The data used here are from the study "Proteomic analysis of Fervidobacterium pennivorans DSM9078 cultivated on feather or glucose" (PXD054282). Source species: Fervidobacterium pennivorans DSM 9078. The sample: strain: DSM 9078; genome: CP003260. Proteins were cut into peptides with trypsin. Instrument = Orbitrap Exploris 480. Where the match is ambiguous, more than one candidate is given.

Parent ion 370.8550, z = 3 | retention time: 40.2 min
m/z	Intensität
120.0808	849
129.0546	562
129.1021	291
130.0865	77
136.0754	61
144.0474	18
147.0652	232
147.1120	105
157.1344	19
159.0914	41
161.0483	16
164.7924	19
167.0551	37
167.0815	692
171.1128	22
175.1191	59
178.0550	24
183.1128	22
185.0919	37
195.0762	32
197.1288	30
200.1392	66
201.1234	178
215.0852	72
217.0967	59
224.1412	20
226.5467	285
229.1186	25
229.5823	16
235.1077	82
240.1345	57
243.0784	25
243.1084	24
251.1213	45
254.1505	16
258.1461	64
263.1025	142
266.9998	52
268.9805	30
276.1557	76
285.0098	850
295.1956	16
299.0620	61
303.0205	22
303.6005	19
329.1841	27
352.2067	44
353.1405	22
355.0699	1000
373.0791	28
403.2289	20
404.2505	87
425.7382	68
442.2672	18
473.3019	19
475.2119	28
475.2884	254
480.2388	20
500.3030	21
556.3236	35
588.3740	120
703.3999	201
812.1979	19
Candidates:
  EMFDIAKEK, confident, 99%
Modified residues: none
Precursor error: +0.4 ppm
Explained intensity: 30%
From protein: Transcriptional regulator with HTH domain and aminotransferase domain (Ferpe_0343, H9UAE1)
Location: 350-358
Protein's organism: Fervidobacterium pennivorans
Termini: one end was not made by the enzyme
Interpreted peaks:
| m/z | ion |
|---|---|
| 120.08 | imm. F |
| 129.10 | y(1)-H2O+ |
| 130.09 | y(1)-NH3+ |
| 147.11 | y(1)+ |
| 243.08 | b(2)-H2O+ |
| 258.15 | y(2)-H2O+ |
| 276.16 | y(2)+ |
| 329.18 | internal AKE |
| 352.21 | y(6)++ |
| 404.25 | y(3)+ |
| 425.74 | y(7)++ |
| 442.27 | internal IAKE |
| 475.29 | y(4)+ |
| 588.37 | y(5)+ |
| 703.40 | y(6)+ |